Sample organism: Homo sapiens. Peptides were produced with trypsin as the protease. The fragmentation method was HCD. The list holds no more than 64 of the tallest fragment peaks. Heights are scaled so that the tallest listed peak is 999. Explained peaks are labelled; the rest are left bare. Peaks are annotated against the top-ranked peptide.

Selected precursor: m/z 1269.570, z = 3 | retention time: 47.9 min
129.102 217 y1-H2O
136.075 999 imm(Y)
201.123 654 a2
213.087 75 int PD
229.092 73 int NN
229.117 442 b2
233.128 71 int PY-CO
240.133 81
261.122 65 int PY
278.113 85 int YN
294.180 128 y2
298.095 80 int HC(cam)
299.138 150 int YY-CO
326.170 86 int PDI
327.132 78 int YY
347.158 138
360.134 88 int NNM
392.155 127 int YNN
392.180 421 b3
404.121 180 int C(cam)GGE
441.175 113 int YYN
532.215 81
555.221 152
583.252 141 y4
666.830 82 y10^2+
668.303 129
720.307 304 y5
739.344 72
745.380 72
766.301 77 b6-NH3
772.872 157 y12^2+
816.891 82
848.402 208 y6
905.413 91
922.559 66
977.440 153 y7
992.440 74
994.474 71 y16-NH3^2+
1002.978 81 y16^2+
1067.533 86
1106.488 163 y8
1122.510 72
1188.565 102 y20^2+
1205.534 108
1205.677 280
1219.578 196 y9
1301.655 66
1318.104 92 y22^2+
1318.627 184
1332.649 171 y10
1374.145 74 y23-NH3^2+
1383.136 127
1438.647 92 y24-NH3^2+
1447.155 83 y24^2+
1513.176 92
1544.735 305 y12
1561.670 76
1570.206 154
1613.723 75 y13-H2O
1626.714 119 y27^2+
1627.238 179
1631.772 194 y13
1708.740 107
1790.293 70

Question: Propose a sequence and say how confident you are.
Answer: DIYYNNMEEVC(cam)GGEKPYLSPDILEEKHC(cam)EFK (prob. 99%)